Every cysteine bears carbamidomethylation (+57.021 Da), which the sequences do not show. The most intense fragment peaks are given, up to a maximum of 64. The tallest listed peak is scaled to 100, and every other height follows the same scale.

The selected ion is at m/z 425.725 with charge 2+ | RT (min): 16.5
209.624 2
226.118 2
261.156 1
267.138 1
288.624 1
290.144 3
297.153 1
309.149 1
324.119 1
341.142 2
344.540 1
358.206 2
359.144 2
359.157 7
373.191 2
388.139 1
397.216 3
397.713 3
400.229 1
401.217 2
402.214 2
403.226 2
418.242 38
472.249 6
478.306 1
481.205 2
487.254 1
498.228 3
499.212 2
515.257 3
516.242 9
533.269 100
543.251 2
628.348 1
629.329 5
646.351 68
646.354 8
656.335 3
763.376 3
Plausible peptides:
  GFIDKDR (high, 99%)
Explained intensity: 81% | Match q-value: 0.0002 | Organism: Caulobacter vibrioides
Ion assignments: y4++ (267.138) | y2 (290.144) | int DKD (359.157) | y6++ (397.216) | y3-H2O (400.229) | y3-NH3 (401.217) | y3 (418.242) | y4-H2O (515.257) | y4-NH3 (516.242) | y4 (533.269) | y5-H2O (628.348) | y5-NH3 (629.329) | y5 (646.351)

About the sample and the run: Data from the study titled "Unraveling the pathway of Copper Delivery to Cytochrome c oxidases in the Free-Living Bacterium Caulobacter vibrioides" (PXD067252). organism=Caulobacter vibrioides NA1000. Experimental condition: strain: NA1000; material: whole cells. Digestion: trypsin. Instrument | timsTOF Pro.